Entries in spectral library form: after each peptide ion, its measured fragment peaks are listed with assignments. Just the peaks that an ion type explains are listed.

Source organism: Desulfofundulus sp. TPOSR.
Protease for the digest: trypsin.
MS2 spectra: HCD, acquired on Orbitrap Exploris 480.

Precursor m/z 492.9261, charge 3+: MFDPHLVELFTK
104.053 <86%> <imm M>
110.072 <13%> <imm H>
120.082 <33%> <imm F>
129.103 <20%> <y1-H2O>
147.113 <18%> <y1>
207.125 <21%> <int(PH-CO)>
235.120 <47%> <int(PH)>
248.162 <24%> <y2>
251.123 <46%> <a2>
251.152 <13%> <int(HL)>
395.228 <14%> <y3>
533.312 <13%> <y9-H2O++>
542.317 <100%> <y9++>
576.314 <16%> <int(PHLVE)>
673.363 <16%> <y11++>
736.430 <39%> <y6>
849.509 <60%> <y7>
Reliability: near certain, 99%

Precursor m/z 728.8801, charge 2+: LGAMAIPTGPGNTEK
104.054 <2%> <imm M>
129.103 <6%> <y1-H2O>
147.114 <2%> <y1>
171.115 <4%> <b2>
203.086 <2%> <int(AM)>
242.151 <9%> <b3>
260.108 <3%> <int(GAM)>
274.124 <2%> <int(AMA)>
316.170 <2%> <int(MAI)>
331.145 <16%> <int(GAMA)>
373.192 <4%> <b4>
416.235 <11%> <a5>
444.229 <27%> <b5>
450.726 <3%> <y9++>
524.253 <2%> <int(PTGPGN)>
529.318 <7%> <a6>
557.311 <5%> <b6>
645.323 <6%> <y6>
702.344 <9%> <y7>
719.874 <2%> <prec-H2O++>
785.385 <1%> <y8-H2O>
803.401 <5%> <y8>
882.432 <8%> <y9-H2O>
900.446 <100%> <y9>
1013.529 <11%> <y10>
1084.566 <8%> <y11>
1215.617 <1%> <y12>
Reliability: near certain, 99%

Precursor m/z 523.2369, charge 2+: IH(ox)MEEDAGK
104.054 <14%> <imm M>
110.072 <13%> <imm H>
129.067 <7%> <int(AG)>
129.103 <44%> <y1-H2O>
130.087 <9%> <y1-NH3>
147.114 <19%> <y1>
186.125 <11%> <y2-H2O>
204.134 <29%> <y2>
249.137 <17%> <b2-H2O>
261.092 <8%> <int(ME)>
267.147 <25%> <b2>
275.173 <43%> <y3>
390.201 <30%> <y4>
501.234 <11%> <y5-H2O>
505.162 <8%> <int(MEED)>
519.243 <39%> <y5>
630.275 <17%> <y6-H2O>
648.283 <42%> <y6>
779.327 <100%> <y7>
915.358 <74%> <y8-NH3>
932.380 <51%> <y8>
Reliability: near certain, 98%

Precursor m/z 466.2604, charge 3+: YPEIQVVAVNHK
101.071 <12%> <imm Q>
110.072 <16%> <imm H>
129.103 <30%> <y1-H2O>
136.076 <76%> <imm Y>
147.114 <10%> <y1>
261.126 <7%> <b2>
266.162 <10%> <y2-H2O>
284.173 <22%> <y2>
284.666 <7%> <y5++>
334.200 <6%> <y6++>
340.188 <14%> <int(PEI)>
390.168 <12%> <b3>
398.215 <18%> <y3>
422.215 <10%> <int(AVNH)>
468.245 <24%> <int(PEIQ)>
475.257 <8%> <a4>
497.283 <21%> <y4>
503.253 <19%> <b4>
551.294 <12%> <y5-NH3>
567.317 <19%> <int(PEIQV)>
568.322 <100%> <y5>
631.310 <43%> <b5>
667.391 <38%> <y6>
702.387 <12%> <a6>
730.379 <30%> <b6>
766.460 <13%> <y7>
Reliability: near certain, 98%

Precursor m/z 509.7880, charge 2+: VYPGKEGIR
102.055 <2%> <imm E>
112.087 <2%> <imm R-NH3>
136.076 <23%> <imm Y>
155.082 <2%> <int(PG)>
175.119 <13%> <y1>
186.125 <2%> <int(GK)>
235.145 <35%> <a2>
263.140 <7%> <b2>
301.686 <3%> <y5++>
330.196 <3%> <y6++>
345.225 <5%> <y3>
378.723 <100%> <y7++>
456.260 <2%> <y4-H2O>
460.255 <12%> <y8++>
474.270 <6%> <y4>
602.363 <4%> <y5>
659.385 <16%> <y6>
756.440 <68%> <y7>
919.500 <2%> <y8>
Reliability: near certain, 99%